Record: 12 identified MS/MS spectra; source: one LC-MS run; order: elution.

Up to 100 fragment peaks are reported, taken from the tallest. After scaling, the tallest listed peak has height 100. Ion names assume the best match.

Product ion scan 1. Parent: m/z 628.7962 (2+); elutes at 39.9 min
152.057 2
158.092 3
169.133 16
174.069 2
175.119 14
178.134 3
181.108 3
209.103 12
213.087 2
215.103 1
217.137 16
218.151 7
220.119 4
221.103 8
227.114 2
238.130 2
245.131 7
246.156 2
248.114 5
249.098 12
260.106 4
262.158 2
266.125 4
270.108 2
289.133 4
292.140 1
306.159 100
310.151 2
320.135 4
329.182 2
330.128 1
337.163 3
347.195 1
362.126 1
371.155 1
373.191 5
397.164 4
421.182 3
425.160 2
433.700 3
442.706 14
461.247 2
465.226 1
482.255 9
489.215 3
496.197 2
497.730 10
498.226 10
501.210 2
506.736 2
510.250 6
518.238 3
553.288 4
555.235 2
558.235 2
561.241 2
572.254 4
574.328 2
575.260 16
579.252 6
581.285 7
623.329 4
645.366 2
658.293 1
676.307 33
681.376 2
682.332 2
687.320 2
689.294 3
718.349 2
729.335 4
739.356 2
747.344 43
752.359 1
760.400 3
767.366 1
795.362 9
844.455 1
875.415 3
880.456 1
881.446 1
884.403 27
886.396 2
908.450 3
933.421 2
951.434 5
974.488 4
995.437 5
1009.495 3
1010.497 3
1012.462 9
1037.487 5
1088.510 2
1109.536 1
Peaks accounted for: y1-NH3 = 158.092; y1 = 175.119; int HA-CO = 181.108; int HA = 209.103; int PD = 213.087; a2 = 217.137; int QH-CO = 238.130; b2 = 245.131; int MQ = 260.106; int QH = 266.125; int GPD = 270.108; y2-NH3 = 289.133; int HAT-H2O = 292.140; y2 = 306.159; int HAT = 310.151; int QHA = 337.163; int TGPD = 371.155; b3 = 373.191; int MQH = 397.164; y3 = 421.182; y8-H2O^2 = 433.700; y8^2 = 442.706; a4 = 482.255; y9-H2O^2 = 497.730; y9-NH3^2 = 498.226; y4-NH3 = 501.210; y9^2 = 506.736; b4 = 510.250; y4 = 518.238; a5 = 553.288; y5-NH3 = 558.235; y10^2 = 572.254; y5 = 575.260; b5 = 581.285; y6-H2O = 658.293; y6 = 676.307; b6 = 682.332; y7-H2O = 729.335; b7 = 739.356; y7 = 747.344; y8 = 884.403; b9-H2O = 933.421; b9 = 951.434; y9-NH3 = 995.437; y9 = 1012.462
Proposed sequence: LMQHATGPDMR [almost certain, 99%]
Precursor error: -1.8 ppm
Share of listed intensity explained: 73%
Neutral mass: 1255.578 Da

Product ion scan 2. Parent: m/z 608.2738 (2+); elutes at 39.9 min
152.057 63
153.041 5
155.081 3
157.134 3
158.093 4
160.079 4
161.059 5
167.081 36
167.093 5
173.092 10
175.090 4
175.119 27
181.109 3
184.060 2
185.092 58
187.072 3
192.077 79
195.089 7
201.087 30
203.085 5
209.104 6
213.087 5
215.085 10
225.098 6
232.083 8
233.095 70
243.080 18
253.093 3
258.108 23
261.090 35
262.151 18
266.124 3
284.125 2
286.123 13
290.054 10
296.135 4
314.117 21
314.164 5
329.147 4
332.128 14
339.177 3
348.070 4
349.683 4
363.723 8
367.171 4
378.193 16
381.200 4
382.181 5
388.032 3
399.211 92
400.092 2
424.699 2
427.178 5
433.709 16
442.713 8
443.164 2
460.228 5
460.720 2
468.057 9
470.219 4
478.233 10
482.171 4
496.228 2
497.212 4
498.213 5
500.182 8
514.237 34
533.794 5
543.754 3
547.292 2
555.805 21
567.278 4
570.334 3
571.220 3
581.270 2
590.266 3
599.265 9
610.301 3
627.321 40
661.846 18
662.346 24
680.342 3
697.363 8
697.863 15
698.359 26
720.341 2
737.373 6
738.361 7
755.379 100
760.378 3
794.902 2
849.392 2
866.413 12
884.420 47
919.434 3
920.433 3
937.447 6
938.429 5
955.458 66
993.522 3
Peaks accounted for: y1-NH3 = 158.093; int AE-CO = 173.092; int MA-CO = 175.090; y1 = 175.119; int EG = 187.072; int AE = 201.087; int MA = 203.085; int HS = 225.098; a2 = 233.095; b2-H2O = 243.080; int DH = 253.093; int AEG = 258.108; b2 = 261.090; y2 = 262.151; b3-H2O = 314.117; y5^2 = 314.164; int AEGA = 329.147; b3 = 332.128; y6^2 = 349.683; y7^2 = 378.193; y3-H2O = 381.200; y3-NH3 = 382.181; y3 = 399.211; y8-H2O^2 = 433.709; y8^2 = 442.713; b4-H2O = 443.164; y9^2 = 478.233; y4-H2O = 496.228; y4-NH3 = 497.212; b5-H2O = 500.182; y4 = 514.237; y10^2 = 543.754; b6-H2O = 571.220; p-H2O^2 = 599.265; y5 = 627.321; y6-H2O = 680.342; y6 = 698.359; y7-H2O = 737.373; y7 = 755.379; y8-H2O = 866.413; y8 = 884.420; y9-H2O = 937.447; y9-NH3 = 938.429; y9 = 955.458
Proposed sequence: EMAEGALDHSR [almost certain, 99%]
Precursor error: -1.6 ppm
Share of listed intensity explained: 61%
Neutral mass: 1214.533 Da

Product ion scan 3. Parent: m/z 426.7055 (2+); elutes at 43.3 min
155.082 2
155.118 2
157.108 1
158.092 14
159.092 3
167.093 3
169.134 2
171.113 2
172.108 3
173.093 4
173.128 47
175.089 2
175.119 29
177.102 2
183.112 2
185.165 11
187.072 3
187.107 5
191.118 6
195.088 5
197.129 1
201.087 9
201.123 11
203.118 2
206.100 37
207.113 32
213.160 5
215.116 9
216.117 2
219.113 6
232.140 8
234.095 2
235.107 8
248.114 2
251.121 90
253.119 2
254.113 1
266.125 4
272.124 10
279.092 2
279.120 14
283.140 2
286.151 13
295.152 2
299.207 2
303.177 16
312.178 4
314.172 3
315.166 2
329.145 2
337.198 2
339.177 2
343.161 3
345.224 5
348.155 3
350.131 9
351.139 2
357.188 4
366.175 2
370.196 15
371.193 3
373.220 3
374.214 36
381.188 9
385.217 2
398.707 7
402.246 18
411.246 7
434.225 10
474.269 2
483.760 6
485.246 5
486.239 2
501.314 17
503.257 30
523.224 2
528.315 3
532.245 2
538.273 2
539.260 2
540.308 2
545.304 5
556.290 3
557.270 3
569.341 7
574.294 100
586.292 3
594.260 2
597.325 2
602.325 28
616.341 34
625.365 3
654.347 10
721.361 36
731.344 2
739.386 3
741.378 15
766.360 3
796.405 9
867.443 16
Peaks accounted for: y1-H2O = 157.108; y1-NH3 = 158.092; int AE-CO = 173.093; y1 = 175.119; int FA-CO = 191.118; int AE = 201.087; y2-NH3 = 215.116; int FA = 219.113; y2 = 232.140; a2 = 251.121; int AEA-H2O = 254.113; int AEA = 272.124; b2 = 279.120; y3-NH3 = 286.151; y3 = 303.177; int EAAG = 329.145; int AEAA = 343.161; int FAE = 348.155; y4-NH3 = 357.188; y4 = 374.214; y5-H2O = 485.246; y5 = 503.257; y6-NH3 = 557.270; y6 = 574.294; y7 = 721.361
Proposed sequence: MFAEAAGR [almost certain, 99%]
Precursor error: +0.6 ppm
Share of listed intensity explained: 48%
Neutral mass: 851.396 Da
Looks chimeric with: TVIVAGHGAEAVR [z=3] - b2 = 201.123; y3 = 345.224; y4 = 474.269; y5 = 545.304; y6 = 602.325; y7 = 739.386; y8 = 796.405; y9 = 867.443

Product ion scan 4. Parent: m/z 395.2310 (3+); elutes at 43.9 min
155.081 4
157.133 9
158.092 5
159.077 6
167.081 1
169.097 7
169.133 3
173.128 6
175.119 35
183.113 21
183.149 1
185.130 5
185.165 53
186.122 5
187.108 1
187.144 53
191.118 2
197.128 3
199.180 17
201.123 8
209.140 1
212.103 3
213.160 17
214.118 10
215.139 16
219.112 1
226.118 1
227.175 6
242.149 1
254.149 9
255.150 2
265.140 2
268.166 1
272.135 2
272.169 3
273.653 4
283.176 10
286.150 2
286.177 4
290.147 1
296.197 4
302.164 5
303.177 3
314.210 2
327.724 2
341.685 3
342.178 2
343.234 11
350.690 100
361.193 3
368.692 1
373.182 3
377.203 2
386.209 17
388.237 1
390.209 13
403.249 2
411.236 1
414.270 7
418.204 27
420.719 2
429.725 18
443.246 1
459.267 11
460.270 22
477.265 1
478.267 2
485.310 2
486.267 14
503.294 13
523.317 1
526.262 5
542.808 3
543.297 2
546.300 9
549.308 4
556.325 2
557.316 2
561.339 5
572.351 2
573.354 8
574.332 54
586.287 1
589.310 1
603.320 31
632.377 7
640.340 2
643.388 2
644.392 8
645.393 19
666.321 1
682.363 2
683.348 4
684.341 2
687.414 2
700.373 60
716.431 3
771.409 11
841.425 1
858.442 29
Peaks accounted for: int PG = 155.081; y1-NH3 = 158.092; int AP = 169.097; int IS-CO = 173.128; y1 = 175.119; int IS-H2O = 183.113; a2 = 185.165; int GK = 186.122; int LI-CO = 199.180; int IS = 201.123; b2 = 213.160; int APG = 226.118; int LI = 227.175; y5-NH3^2 = 265.140; y2-H2O = 272.135; y5^2 = 273.653; int PGK = 283.176; y2 = 290.147; int LIS-H2O = 296.197; y6^2 = 302.164; int LIS = 314.210; y7-H2O^2 = 341.685; y7-NH3^2 = 342.178; y7^2 = 350.690; y8-H2O^2 = 377.203; y8^2 = 386.209; b9-H2O^2 = 403.249; int PGKGA = 411.236; y4 = 418.204; y9-H2O^2 = 420.719; y9^2 = 429.725; y10-H2O^2 = 477.265; y10^2 = 486.267; int PGKGAD = 526.262; y11^2 = 542.808; y5 = 546.300; y6 = 603.320; y7-H2O = 682.363; y7-NH3 = 683.348; y7 = 700.373; y8 = 771.409; y9 = 858.442
Proposed sequence: VLISAPGKGADR [almost certain, 99%]
Precursor error: -0.8 ppm
Share of listed intensity explained: 60%
Neutral mass: 1182.671 Da
Looks chimeric with: GTAFAPVK [z=2] - b2 = 159.077; y3 = 343.234; y4 = 414.270; y5 = 561.339; y6 = 632.377

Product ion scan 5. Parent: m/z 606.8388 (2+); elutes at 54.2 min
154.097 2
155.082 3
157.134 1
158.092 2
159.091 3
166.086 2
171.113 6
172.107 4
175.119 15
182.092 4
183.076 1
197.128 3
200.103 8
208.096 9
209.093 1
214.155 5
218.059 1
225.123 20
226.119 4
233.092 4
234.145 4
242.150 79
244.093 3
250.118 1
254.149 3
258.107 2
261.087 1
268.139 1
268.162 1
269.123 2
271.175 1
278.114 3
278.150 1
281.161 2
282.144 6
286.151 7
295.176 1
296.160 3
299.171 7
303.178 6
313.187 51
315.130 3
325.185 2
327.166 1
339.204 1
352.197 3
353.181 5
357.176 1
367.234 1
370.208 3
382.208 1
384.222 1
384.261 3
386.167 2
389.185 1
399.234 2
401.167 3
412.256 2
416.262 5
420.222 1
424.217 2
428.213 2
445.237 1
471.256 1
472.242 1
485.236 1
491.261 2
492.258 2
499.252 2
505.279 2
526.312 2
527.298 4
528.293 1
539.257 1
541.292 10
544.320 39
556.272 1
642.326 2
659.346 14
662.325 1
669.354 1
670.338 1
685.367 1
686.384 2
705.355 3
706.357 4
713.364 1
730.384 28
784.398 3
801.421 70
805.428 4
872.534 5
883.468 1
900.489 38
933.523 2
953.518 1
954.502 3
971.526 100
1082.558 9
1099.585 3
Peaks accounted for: y1-NH3 = 158.092; int AV = 171.113; int QA-CO = 172.107; y1 = 175.119; int QA = 200.103; a2 = 214.155; b2-NH3 = 225.123; b2 = 242.150; int DQ = 244.093; int AAD = 258.107; y2-NH3 = 286.151; b3-H2O = 295.176; b3-NH3 = 296.160; int QAV = 299.171; y2 = 303.178; b3 = 313.187; int ADQ = 315.130; int DQL = 357.176; int QLQ = 370.208; a4 = 384.261; int AADQ = 386.167; y3-NH3 = 399.234; b4 = 412.256; y3 = 416.262; int ADQL = 428.213; int DQLQ = 485.236; y4-H2O = 526.312; y4-NH3 = 527.298; y10-H2O^2 = 541.292; y4 = 544.320; y5-NH3 = 642.326; y5 = 659.346; b7 = 669.354; y6-NH3 = 713.364; y6 = 730.384; y7-NH3 = 784.398; y7 = 801.421; y8-NH3 = 883.468; y8 = 900.489; y9-H2O = 953.518; y9-NH3 = 954.502; y9 = 971.526; y10-NH3 = 1082.558; y10 = 1099.585
Proposed sequence: IQAVAADQLQR [almost certain, 99%]
Precursor error: +0.7 ppm
Share of listed intensity explained: 82%
Neutral mass: 1211.663 Da
Looks chimeric with: YNKVVDAWSK [z=2] - y2 = 234.145; b2 = 278.114; y3 = 420.222; y4 = 491.261; b4 = 505.279; y6 = 705.355

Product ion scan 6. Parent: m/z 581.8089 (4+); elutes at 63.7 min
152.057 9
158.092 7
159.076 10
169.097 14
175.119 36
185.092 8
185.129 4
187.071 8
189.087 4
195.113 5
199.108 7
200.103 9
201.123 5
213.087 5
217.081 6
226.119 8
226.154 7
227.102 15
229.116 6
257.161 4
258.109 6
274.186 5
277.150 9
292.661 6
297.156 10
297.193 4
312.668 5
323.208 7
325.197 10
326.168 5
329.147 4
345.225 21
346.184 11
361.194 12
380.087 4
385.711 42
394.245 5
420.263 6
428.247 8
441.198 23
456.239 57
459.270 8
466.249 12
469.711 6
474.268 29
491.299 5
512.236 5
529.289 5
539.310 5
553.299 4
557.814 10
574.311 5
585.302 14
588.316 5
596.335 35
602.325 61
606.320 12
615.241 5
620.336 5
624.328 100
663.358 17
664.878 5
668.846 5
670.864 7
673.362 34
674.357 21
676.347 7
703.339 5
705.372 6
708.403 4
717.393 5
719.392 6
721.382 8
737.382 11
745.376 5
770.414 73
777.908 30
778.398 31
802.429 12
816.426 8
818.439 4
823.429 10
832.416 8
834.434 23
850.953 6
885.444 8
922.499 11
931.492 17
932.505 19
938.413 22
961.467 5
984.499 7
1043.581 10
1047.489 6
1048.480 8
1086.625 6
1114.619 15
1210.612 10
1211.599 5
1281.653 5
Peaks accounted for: y1-NH3 = 158.092; int PA = 169.097; y1 = 175.119; int DP-CO = 185.092; int PP = 195.113; int PE-CO = 199.108; int AQ = 200.103; int EV-CO = 201.123; int DP = 213.087; int PK = 226.154; int PE = 227.102; int EV = 229.116; y2-NH3 = 257.161; int QE = 258.109; y2 = 274.186; b5^2 = 277.150; y5-H2O^2 = 292.661; int PAQ = 297.156; int PKA = 297.193; b6^2 = 312.668; int PPK = 323.208; b3 = 325.197; int PEV = 326.168; int AQE = 329.147; y3 = 345.225; b7^2 = 361.194; y7^2 = 385.711; int PPKA = 394.245; int PPPK = 420.263; a4 = 428.247; int PEVD = 441.198; b4 = 456.239; y4 = 474.268; int PPPKA = 491.299; b11^2 = 557.814; y5-NH3 = 585.302; a6 = 596.335; y5 = 602.325; b6-H2O = 606.320; int PPKAPE = 620.336; b6 = 624.328; b13^2 = 670.864; y6 = 673.362; y13^2 = 705.372; b7 = 721.382; y7 = 770.414; b15^2 = 777.908; y15^2 = 802.429; b8 = 818.439; y16^2 = 850.953; y8 = 885.444; b10 = 1043.581; a11 = 1086.625; b11 = 1114.619; y11 = 1210.612; y12 = 1281.653
Proposed sequence: RPAMPAPPPKAPEVDPAQEAVR [almost certain, 99%]
Precursor error: -1.8 ppm
Share of listed intensity explained: 69%
Neutral mass: 2323.206 Da

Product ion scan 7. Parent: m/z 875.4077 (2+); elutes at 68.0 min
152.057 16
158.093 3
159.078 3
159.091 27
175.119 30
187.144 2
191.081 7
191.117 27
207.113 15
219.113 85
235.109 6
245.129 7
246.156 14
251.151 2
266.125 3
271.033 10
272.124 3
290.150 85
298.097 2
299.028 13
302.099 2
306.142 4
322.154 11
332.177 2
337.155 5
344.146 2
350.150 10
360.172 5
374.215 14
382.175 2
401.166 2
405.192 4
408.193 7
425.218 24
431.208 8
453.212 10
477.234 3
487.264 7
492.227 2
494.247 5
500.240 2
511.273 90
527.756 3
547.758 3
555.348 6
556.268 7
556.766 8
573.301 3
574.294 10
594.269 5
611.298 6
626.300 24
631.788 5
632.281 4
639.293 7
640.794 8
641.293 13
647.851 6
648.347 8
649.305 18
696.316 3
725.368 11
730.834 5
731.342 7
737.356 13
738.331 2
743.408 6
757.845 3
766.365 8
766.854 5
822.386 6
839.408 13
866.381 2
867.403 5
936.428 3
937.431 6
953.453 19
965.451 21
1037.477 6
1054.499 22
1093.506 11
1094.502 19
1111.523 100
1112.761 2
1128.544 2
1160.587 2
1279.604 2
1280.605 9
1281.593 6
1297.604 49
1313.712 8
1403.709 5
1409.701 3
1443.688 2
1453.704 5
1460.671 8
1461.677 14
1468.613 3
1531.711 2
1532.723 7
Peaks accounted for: y1-NH3 = 158.093; int GT = 159.078; W immonium = 159.091; y1 = 175.119; a2 = 191.117; int AY-CO = 207.113; b2 = 219.113; int AY = 235.109; y2 = 246.156; int HQ = 266.125; b3 = 290.150; int YW-CO = 322.154; int YW = 350.150; y3 = 374.215; a4 = 425.218; b4 = 453.212; y8^2 = 477.234; int AAYW = 492.227; y4-NH3 = 494.247; y4 = 511.273; y9^2 = 527.756; y10-NH3^2 = 547.758; y10^2 = 556.268; y10^2 iso1 = 556.766; a5 = 611.298; y5 = 626.300; b5 = 639.293; y11-NH3^2 = 640.794; y11-NH3^2 iso1 = 641.293; y11^2 = 649.305; b6 = 696.316; y6 = 725.368; y12^2 = 730.834; y12^2 iso1 = 731.342; y13-NH3^2 = 757.845; y7-NH3 = 822.386; y7 = 839.408; y8-NH3 = 936.428; y8 = 953.453; y9-NH3 = 1037.477; y9 = 1054.499; y10-H2O = 1093.506; y10-NH3 = 1094.502; y10 = 1111.523; y11-H2O = 1279.604; y11 = 1297.604; y12 = 1460.671; y13 = 1531.711
Proposed sequence: FAAYWGTNNVDHQAR [almost certain, 99%]
Precursor error: -0.6 ppm
Share of listed intensity explained: 74%
Neutral mass: 1748.801 Da

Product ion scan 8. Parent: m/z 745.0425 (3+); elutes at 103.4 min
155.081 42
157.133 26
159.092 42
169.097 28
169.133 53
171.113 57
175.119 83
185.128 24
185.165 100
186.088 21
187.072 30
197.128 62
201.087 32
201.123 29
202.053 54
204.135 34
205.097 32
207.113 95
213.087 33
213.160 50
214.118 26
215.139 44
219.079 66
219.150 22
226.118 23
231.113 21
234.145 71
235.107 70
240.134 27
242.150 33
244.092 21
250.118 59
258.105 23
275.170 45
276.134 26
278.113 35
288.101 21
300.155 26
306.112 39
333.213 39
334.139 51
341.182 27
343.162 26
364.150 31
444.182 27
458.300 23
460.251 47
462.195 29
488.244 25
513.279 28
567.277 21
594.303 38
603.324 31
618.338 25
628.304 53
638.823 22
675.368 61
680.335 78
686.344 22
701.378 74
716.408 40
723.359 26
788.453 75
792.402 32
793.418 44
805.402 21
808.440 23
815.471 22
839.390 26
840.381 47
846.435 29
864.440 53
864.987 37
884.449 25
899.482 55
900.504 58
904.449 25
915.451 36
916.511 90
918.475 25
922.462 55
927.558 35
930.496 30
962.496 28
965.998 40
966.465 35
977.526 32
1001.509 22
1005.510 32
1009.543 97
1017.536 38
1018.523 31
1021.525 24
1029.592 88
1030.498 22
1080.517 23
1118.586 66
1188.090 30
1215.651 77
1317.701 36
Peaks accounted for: y1 = 175.119; b2 = 244.092; b4 = 513.279; y5 = 603.324; b5 = 628.304; y6 = 716.408; y7 = 815.471; b7 = 840.381; y8 = 930.496; y9 = 1017.536; y10 = 1118.586
Proposed sequence: DQRLDPDKFTSDVLNSVQR [highly likely, 90%]
Precursor error: -3.5 ppm
Share of listed intensity explained: 11%
Neutral mass: 2232.106 Da
Looks chimeric with: GAFGEIQLNDIVSK [z=2] - y2 = 234.145; b3 = 276.134; y3 = 333.213; b5 = 462.195; y6 = 675.368; y7 = 788.453; y8 = 916.511; y9 = 1029.592; y11 = 1215.651

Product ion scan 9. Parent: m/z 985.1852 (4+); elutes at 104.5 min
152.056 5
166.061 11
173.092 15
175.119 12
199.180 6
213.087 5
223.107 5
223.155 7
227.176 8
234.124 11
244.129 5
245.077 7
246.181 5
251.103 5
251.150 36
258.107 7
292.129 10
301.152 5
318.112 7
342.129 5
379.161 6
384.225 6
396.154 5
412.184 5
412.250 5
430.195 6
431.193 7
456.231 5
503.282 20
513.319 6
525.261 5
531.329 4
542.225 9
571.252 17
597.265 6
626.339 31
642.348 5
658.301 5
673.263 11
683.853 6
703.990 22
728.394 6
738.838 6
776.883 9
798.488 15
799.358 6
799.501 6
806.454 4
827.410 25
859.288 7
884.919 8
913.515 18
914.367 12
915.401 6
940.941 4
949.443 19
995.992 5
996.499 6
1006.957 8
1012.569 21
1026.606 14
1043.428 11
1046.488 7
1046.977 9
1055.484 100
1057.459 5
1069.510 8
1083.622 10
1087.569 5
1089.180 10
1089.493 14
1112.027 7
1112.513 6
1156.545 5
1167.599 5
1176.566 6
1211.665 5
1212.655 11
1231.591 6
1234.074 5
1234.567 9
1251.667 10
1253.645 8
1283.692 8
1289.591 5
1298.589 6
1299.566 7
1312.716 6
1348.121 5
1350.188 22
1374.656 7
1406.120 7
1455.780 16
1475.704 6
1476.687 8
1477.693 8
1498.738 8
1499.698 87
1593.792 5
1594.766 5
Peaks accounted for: y1 = 175.119; a2 = 223.107; b2 = 251.103; int PDE = 342.129; int SYQ = 379.161; b3-H2O = 396.154; y8^2 = 412.250; y13^3 = 456.231; y5 = 513.319; b4 = 542.225; int PGMGLD = 571.252; y12^2 = 626.339; b5 = 673.263; y13^2 = 683.853; y20^3 = 703.990; y15^2 = 776.883; y8-NH3 = 806.454; y16^2 = 827.410; y17^2 = 884.919; y18-NH3^2 = 940.941; y18^2 = 949.443; y19^2 = 1006.957; y20-H2O^2 = 1046.488; y20-NH3^2 = 1046.977; y20^2 = 1055.484; y31^3 = 1089.180; y21^2 = 1112.027; y22^2 = 1176.566; y23^2 = 1234.074; y23^2 iso1 = 1234.567; y12 = 1251.667; y24-H2O^2 = 1289.591; y24^2 = 1298.589; y25^2 = 1348.121
Proposed sequence: YSYQMPGMGLDVEDEIPDEDTGEDYGHAPGRPGLAR [almost certain, 99%]
Precursor error: -2.3 ppm
Share of listed intensity explained: 39%
Neutral mass: 3936.712 Da

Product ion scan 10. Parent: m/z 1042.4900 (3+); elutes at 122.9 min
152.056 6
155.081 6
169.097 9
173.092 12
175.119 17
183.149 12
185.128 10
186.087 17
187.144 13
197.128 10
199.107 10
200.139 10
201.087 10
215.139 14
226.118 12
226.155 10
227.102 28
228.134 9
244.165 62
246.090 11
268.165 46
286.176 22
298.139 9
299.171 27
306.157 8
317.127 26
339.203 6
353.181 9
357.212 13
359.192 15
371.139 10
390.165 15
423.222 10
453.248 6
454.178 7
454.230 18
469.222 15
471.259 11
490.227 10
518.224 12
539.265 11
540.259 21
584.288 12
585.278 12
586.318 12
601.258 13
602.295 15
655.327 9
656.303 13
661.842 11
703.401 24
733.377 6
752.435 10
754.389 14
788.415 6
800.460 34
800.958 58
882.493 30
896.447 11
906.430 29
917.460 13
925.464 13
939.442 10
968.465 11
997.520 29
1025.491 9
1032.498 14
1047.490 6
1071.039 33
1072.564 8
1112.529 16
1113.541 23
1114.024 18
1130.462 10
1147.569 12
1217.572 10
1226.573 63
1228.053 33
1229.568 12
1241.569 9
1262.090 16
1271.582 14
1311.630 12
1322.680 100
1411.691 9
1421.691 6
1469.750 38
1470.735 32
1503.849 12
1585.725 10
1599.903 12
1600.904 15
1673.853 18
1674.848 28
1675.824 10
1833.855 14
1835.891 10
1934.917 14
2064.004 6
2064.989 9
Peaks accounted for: b2-H2O = 155.081; int AP = 169.097; b2 = 173.092; y1 = 175.119; int IA = 185.128; int AN = 186.087; int TI-CO = 187.144; int TI-H2O = 197.128; int PE-CO = 199.107; int TI = 215.139; int PE = 227.102; int NM = 246.090; b3-H2O = 268.165; b3 = 286.176; int APE = 298.139; int IAN = 299.171; y2 = 306.157; int ANM = 317.127; b4-H2O = 339.203; b4 = 357.212; int PEY = 390.165; b5-H2O = 453.248; b5-NH3 = 454.230; y3 = 469.222; b5 = 471.259; int PEYGA = 518.224; y4 = 540.259; b6-H2O = 584.288; b6-NH3 = 585.278; b6 = 602.295; b7-H2O = 655.327; b7-NH3 = 656.303; y11^2 = 661.842; y6 = 754.389; y7 = 882.493; y8 = 997.520; y9 = 1112.529; y19^2 = 1113.541; y21-H2O^2 = 1217.572; y21^2 = 1226.573; b23-NH3^2 = 1228.053; y22^2 = 1262.090; y11 = 1322.680; y12 = 1469.750; y14 = 1673.853; y14 iso1 = 1674.848; y15 = 1833.855; y16 = 1934.917
Proposed sequence: ATIANMAPEYGATC(cam)GFFPIDDKTLAYMR picked at isotope +1 [highly likely, 90%]
Share of listed intensity explained: 56%
Neutral mass: 3124.448 Da (M+1 peak)

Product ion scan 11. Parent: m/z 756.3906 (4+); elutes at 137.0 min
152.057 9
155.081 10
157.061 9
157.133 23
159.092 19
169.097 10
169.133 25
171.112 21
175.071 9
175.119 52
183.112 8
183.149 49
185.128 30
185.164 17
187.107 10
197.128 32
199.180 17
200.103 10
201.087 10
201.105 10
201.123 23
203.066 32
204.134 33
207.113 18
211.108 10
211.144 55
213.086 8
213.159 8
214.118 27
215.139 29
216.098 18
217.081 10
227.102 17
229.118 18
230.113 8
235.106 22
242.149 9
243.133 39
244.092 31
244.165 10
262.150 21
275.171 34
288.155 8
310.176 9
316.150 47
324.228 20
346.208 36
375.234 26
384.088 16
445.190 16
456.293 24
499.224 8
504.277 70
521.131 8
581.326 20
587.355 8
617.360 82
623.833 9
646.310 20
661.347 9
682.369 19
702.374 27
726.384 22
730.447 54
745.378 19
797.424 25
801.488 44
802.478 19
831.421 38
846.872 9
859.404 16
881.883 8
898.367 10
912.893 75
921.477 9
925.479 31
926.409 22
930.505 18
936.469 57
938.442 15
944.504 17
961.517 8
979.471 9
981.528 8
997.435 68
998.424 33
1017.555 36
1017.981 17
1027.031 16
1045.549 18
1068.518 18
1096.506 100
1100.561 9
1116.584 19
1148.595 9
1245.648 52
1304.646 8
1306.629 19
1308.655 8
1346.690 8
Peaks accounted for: b2-H2O = 169.097; y1 = 175.119; b2 = 187.107; int GGE = 244.092; y2 = 262.150; int SDL = 316.150; int PLI = 324.228; y3 = 375.234; b10^2 = 499.224; y4 = 504.277; int PLIAAD = 581.326; y5 = 617.360; y6 = 730.447; y7 = 801.488; b9 = 926.409; b10 = 997.435; y9 = 1017.555; a11 = 1068.518; b11 = 1096.506; y10 = 1148.595; y11 = 1245.648; y25^2 = 1304.646; b13 = 1306.629; y12 = 1346.690
Proposed sequence: VSDLMHGGEAVPLIAADTPMSEALLEISR [highly likely, 90%]
Precursor error: +6.0 ppm
Share of listed intensity explained: 36%
Neutral mass: 3021.533 Da

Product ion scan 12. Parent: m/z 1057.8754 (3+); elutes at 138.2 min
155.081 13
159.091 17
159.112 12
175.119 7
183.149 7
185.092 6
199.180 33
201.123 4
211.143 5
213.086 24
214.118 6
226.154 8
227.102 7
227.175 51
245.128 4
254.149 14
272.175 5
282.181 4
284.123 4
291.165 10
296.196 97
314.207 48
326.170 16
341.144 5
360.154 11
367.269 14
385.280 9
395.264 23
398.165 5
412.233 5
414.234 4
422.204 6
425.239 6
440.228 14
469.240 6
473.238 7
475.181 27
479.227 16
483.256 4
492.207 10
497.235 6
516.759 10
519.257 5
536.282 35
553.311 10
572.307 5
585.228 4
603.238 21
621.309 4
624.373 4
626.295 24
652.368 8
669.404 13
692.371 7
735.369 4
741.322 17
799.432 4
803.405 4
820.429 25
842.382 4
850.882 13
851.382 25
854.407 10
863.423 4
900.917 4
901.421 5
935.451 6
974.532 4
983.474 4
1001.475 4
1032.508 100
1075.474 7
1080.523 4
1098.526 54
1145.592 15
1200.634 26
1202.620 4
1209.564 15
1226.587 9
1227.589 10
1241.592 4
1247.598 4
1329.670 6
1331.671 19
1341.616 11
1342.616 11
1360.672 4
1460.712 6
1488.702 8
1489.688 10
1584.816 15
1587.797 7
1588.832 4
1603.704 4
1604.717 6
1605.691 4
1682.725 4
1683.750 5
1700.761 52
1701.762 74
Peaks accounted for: W immonium = 159.091; y1 = 175.119; int PGV = 254.149; int GPE = 284.123; int PID = 326.170; int PDQ = 341.144; int PDQG = 398.165; y3-NH3 = 422.204; int PIDV = 425.239; int PGVW = 440.228; int PDQGV = 497.235; y9^2 = 516.759; y4-NH3 = 519.257; y4 = 536.282; int PGVWI = 553.311; int PIDVF = 572.307; a7 = 624.373; b7 = 652.368; y6 = 692.371; int PIDVFY = 735.369; b8 = 799.432; y7-NH3 = 803.405; y7 = 820.429; y8 = 935.451; y9 = 1032.508; y10 = 1145.592; y11 = 1331.671; y14 = 1584.816; b15 = 1587.797
Proposed sequence: GGIPIDVFYQTGPELPGVWIPDQGVPTYR [highly likely, 90%]
Precursor error: -1.0 ppm
Share of listed intensity explained: 28%
Neutral mass: 3170.604 Da

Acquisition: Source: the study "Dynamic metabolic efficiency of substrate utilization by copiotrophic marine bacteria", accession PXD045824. Species listed for the study: Alteromonas macleodii and Ruegeria pomeroyi DSS-3. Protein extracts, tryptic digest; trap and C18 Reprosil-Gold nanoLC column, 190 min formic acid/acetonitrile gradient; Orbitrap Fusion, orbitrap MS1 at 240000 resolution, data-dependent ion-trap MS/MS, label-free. Experimental condition: strain: DSS-3; material: cells; medium: glucose + acetate. The digesting enzyme was trypsin. Instrument used: Orbitrap Fusion.